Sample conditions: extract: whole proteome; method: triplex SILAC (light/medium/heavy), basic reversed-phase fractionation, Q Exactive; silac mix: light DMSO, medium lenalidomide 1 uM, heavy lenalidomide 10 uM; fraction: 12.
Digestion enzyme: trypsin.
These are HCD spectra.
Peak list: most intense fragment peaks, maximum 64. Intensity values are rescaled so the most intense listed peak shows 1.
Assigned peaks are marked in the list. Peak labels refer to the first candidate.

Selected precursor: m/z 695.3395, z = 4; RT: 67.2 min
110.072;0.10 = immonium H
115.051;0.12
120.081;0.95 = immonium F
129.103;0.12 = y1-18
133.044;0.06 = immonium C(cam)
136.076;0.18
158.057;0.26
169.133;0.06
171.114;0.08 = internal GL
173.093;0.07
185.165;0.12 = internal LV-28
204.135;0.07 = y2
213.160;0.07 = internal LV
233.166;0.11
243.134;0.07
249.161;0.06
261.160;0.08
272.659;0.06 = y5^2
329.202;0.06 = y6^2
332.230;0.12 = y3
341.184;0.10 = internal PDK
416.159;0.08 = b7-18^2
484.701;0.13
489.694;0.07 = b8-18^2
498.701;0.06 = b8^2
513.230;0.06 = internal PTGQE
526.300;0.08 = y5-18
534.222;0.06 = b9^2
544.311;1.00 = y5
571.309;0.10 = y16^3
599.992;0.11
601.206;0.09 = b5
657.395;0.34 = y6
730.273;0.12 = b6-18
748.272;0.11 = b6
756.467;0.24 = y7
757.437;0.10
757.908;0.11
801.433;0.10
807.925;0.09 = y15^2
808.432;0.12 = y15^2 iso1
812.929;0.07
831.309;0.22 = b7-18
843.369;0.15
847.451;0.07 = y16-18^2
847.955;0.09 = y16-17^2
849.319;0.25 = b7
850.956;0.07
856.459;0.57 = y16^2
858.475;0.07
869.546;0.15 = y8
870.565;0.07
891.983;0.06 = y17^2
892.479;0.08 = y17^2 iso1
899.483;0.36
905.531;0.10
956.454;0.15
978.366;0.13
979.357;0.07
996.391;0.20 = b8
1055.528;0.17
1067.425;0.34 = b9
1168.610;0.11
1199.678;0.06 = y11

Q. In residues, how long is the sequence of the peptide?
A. 25 residues.

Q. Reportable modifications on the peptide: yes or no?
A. Yes, it bears carbamidomethylation on C2 and carbamidomethylation on C15.

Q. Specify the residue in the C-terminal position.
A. It is lysine (K).

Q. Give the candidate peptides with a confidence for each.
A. TC(cam)SHDFTFAPTGQEC(cam)GLLVIPDKGK
Chance of being right: 99%
Other candidates: none close